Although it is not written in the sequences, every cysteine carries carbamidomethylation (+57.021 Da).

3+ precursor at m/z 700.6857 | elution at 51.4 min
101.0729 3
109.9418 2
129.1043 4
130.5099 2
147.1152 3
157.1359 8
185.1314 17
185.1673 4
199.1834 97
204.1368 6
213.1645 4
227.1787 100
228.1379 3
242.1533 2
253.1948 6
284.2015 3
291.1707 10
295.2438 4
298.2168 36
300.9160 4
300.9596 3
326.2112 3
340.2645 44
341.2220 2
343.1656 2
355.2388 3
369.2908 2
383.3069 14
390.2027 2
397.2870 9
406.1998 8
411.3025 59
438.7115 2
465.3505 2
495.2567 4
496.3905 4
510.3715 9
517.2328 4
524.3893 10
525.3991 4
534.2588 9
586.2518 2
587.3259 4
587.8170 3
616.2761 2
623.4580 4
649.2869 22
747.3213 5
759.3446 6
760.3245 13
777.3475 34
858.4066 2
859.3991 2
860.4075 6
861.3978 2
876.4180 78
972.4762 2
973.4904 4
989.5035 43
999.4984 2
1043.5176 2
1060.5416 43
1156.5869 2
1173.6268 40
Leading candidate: DRDTQMLLQQETM[+15.9949]ALYK
Match confidence: highly likely
Lower-ranked matches: nothing close
Monoisotopic mass: 2099.0027 Da; Precursor mass error: +15.5 ppm; Bonds covered: 6 of 16; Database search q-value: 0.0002; Neutral mass: 2099.035 Da
Explained peaks:
ion	m/z
b7	860.4075
b6	747.3213
b8	973.4904
y1-H2O	129.1043
y1	147.1152
imm Q	101.0729
b5	616.2761
y8	999.4984
Probably co-isolated: LILAIVQDQDSGK [z=2] - y2 204.1368, b2 227.1787, y3 291.1707, b3 340.2645, y4 406.1998, b4 411.3025, b5 524.3893, y5 534.2588, b6 623.4580, y6 649.2869, y7 777.3475, y8 876.4180, y9 989.5035, y10 1060.5416, y11 1173.6268

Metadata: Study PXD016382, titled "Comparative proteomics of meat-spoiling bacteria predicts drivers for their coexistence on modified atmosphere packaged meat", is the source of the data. Sample conditions: material: bacterial cells; medium: meat simulation medium; time: exponential growth phase. The protein sample was treated with trypsin for digestion. Instrument: Q Exactive HF-X, HCD.